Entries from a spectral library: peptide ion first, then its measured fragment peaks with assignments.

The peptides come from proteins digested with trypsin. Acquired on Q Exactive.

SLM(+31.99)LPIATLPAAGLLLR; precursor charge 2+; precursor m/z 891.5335
136.04   32
136.08   84
173.13   158 "a2"
175.12   90 "y1"
183.15   193 "internal-LP-CO"
197.13   24
199.18   27
201.09   24
201.12   227 "b2"
211.14   108 "internal-LP"
220.05   24
249.13   44 "internal-LM(+31.99)-CO"
277.12   45 "internal-LM(+31.99)"
282.18   45 "internal-PIA"
302.76   37
302.78   51
364.15   871 "b3"
365.22   108
383.23   37 "internal-PIAT"
401.29   33 "y3"
477.24   32 "b4"
478.30   73
496.31   26 "internal-PIATL"
546.29   27 "a5"
574.29   44 "b5"
619.30   25
765.51   41
810.52   867 "y8"
813.46   33
814.46   66
923.60   217 "y9"
1024.65   449 "y10"
1095.68   366 "y11"
1114.51   28
1127.62   30
1208.77   97 "y12"
1261.57   27
1305.82   1000 "y13"
1313.68   27
1418.89   37 "y14"
Match confidence: highly likely